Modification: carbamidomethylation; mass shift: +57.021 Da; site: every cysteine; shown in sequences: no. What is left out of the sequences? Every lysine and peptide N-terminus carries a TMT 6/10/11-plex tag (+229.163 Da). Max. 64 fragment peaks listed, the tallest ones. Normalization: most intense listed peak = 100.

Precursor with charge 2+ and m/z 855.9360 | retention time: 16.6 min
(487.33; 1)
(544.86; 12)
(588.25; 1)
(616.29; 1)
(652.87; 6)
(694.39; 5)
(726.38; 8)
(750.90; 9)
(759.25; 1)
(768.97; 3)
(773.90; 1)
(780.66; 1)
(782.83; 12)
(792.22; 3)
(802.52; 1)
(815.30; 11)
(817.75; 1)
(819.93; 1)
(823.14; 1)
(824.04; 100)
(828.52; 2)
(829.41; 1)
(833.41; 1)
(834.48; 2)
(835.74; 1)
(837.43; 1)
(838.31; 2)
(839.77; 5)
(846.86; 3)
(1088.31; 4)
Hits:
* EQEKDSEM[+15.9949]LQ: near certain, 99%
Precursor error: +1.6 ppm
Matched intensity: 20%
Bond coverage: 4 of 9
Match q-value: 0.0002
Observed mass: 1709.857 Da
Order not fixed by the main ion series: E1-D5, S6-E7
Interpreted peaks:
m/z 544.86: b5²⁺
m/z 652.87: b7²⁺
m/z 726.38: b8²⁺
m/z 782.83: b9²⁺
m/z 846.86: precursor-H2O²⁺

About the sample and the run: Sample from Homo sapiens. Digested with trypsin. Measured on Orbitrap Fusion (CID). The fragment scans are low resolution (about ±0.5 m/z).